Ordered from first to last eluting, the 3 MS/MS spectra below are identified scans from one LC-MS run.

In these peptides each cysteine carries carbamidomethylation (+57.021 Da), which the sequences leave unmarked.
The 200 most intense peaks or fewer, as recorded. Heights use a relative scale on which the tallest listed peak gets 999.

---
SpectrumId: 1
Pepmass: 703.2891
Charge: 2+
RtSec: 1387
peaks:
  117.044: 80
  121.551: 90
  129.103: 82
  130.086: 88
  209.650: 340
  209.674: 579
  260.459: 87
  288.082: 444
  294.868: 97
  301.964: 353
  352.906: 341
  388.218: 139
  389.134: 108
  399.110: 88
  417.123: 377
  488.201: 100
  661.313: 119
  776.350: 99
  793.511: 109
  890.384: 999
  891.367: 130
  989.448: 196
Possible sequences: {"DGDEVNDDSAGPSK": 0.90}
Identified fragments: 129.10 -> y1-H2O+, 130.09 -> y1-NH3+, 288.08 -> b3+, 388.22 -> y4+, 399.11 -> b4-H2O+, 417.12 -> b4+, 661.31 -> y7+, 776.35 -> y8+, 890.38 -> y9+, 989.45 -> y10+

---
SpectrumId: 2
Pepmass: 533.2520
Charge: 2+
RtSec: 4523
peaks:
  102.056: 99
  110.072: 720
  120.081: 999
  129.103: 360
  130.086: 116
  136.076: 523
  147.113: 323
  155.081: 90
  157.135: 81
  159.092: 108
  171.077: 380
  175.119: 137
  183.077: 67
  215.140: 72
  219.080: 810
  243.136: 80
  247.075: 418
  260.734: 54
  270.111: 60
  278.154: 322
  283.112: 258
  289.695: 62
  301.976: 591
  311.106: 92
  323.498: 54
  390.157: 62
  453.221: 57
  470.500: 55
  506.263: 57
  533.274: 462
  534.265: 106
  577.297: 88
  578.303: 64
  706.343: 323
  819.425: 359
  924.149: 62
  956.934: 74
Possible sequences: {"DMIEAIDMK": 0.99}
Identified fragments: 102.06 -> immonium E, 129.10 -> y1-H2O+, 130.09 -> y1-NH3+, 147.11 -> y1+, 219.08 -> a2+, 247.08 -> b2+, 278.15 -> y2+, 506.26 -> y4+, 577.30 -> y5+, 578.30 -> y5+ isotope, 706.34 -> y6+, 819.43 -> y7+

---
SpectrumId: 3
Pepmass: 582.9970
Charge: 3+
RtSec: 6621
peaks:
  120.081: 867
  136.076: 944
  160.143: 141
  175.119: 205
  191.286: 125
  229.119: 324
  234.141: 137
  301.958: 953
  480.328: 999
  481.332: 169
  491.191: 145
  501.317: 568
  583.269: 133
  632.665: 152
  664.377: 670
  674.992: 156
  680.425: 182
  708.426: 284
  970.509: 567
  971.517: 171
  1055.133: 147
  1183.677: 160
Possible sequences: {"RIPIPMFDLYGVGLR": 0.90}
Identified fragments: 120.08 -> immonium F, 136.08 -> immonium Y, 175.12 -> y1+, 229.12 -> internal DL, 480.33 -> b4+, 481.33 -> b4+ isotope, 501.32 -> y5+, 664.38 -> y6+, 680.43 -> a6+, 708.43 -> b6+, 970.51 -> b8+, 971.52 -> b8+ isotope

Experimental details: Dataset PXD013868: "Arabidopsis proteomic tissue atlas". The sample was taken from Arabidopsis thaliana. The sample: strain: Columbia-0; genotype: wild type. The digest was prepared with trypsin. The instrument in this experiment was Q Exactive HF; ions were fragmented by HCD.